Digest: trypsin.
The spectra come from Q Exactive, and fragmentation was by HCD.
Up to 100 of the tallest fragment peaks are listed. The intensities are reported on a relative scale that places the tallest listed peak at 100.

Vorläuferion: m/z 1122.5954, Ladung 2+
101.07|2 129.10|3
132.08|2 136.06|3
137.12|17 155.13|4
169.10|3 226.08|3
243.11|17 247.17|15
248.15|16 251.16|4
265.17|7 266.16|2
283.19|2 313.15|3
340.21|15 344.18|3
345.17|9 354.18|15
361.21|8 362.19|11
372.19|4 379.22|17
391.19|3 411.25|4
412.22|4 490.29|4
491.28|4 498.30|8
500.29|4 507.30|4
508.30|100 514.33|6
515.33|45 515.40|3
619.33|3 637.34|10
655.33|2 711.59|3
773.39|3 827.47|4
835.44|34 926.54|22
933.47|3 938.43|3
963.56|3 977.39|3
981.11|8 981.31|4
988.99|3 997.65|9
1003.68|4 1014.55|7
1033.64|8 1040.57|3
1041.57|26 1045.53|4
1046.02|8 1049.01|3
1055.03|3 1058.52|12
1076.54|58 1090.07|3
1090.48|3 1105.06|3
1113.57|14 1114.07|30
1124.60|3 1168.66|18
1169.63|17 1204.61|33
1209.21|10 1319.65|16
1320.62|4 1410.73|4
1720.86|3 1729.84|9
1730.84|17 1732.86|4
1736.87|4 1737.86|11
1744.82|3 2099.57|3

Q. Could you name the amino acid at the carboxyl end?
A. Lysine, symbol K.

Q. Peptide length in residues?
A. It has 22 residues.

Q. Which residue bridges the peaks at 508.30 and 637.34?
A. The match is glutamate (E): gap 129.04, residue mass 129.04.

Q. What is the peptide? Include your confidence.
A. {"K[+8.0142]NQK[+8.0142]PSQVNGAPGSPTEPAGQK[+8.0142]": 0.99}

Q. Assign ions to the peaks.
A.
155.13: y1+
283.19: y2+
340.21: y3+
411.25: y4+
508.30: y5+
637.34: y6+
835.44: y8+
1076.54: y11+
1204.61: y13+
773.39: y16++
251.16: b2+
379.22: b3+
515.33: b4+
827.47: b7+
926.54: b8+
1040.57: b9+
1736.87: b17+
1045.53: b21++
137.12: y1-H2O+
265.17: y2-H2O+
266.16: y2-NH3+
619.33: y6-H2O+
1046.02: y21-NH3++
361.21: b3-H2O+
362.19: b3-NH3+
498.30: b4-NH3+
1114.07: precursor-NH3++
169.10: int(AP)
243.11: int(NQ)
313.15: int(PSQ)
354.18: int(PAGQ)
412.22: int(PSQV)
101.07: imm(Q)

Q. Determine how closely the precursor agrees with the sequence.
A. A theoretical m/z of 1122.5933 puts the error at +1.9 ppm.

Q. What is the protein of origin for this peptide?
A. Myb-binding protein 1A (MYBBP1A, Q9BQG0), residues 1254 to 1275.

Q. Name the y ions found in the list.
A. y1, y2, y3, y4, y5, y6, y8, y11, y13 and y16.